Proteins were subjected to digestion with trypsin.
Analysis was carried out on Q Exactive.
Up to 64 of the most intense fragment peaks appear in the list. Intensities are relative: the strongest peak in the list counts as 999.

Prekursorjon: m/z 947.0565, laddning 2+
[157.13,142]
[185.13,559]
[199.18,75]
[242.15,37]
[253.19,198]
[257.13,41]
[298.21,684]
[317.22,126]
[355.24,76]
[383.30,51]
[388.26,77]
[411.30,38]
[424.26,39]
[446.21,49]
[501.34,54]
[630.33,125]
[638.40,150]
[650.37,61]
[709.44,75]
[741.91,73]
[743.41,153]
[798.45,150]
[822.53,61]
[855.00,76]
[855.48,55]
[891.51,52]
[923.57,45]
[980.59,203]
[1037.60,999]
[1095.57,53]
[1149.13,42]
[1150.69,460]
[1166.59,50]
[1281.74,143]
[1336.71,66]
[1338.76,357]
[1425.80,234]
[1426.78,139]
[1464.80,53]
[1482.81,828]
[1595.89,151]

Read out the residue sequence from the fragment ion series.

The precursor ion at m/z 947.0565 carries charge 2+, so its neutral mass is 1892.098 Da.

Stepping through the y ions from the C-terminus, beginning from water plus a proton (19.018):
y ion 317.22: +298.20 = a gap that this step does not resolve
y ion 388.26: +71.04 = A
y ion 501.34: +113.08 = L/I
y ion 638.40: +137.06 = H
y ion 709.44: +71.04 = A
y ion 822.53: +113.09 = L/I
y ion 923.57: +101.04 = T
y ion 980.59: +57.02 = G
y ion 1037.60: +57.01 = G
y ion 1150.69: +113.09 = L/I
y ion 1281.74: +131.05 = M
y ion 1338.76: +57.02 = G
y ion 1425.80: +87.04 = S
y ion 1482.81: +57.01 = G
y ion 1595.89: +113.08 = L/I
Remainder from the last y ion to MH+: 297.22 = a gap that this step does not resolve

Here is the b series, read from the N-terminus and starting from a proton (1.007):
b2 185.13: +184.12 = possibly A + L/I
b3 298.21: +113.08 = L/I
b4 411.30: +113.09 = L/I
b ion 743.41: +332.11 = a gap that this step does not resolve

That gives [gap 184.12]LLGSGMLGGTLAHLA[gap 298.20]; these steps do not settle the rest. L is written for L/I.

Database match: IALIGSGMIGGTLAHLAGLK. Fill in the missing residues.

Gap 184.12 -> IA (184.121)
Gap 298.20 -> GLK (298.200)
The whole peptide comes to 1892.092 Da, against 1892.098 measured.

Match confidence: 0.99
Ion assignments: 157.13: a2 | 185.13: b2 | 242.15: LAG internal | 298.21: b3 | 317.22: y3 | 355.24: ALIG internal | 383.30: a4 | 388.26: y4 | 411.30: b4 | 501.34: y5 | 638.40: y6 | 709.44: y7 | 741.91: y16(2+) | 743.41: b8 | 798.45: y17(2+) | 822.53: y8 | 855.00: y18(2+) | 923.57: y9 | 980.59: y10 | 1037.60: y11 | 1150.69: y12 | 1281.74: y13 | 1338.76: y14 | 1425.80: y15 | 1464.80: y16-18 | 1482.81: y16 | 1595.89: y17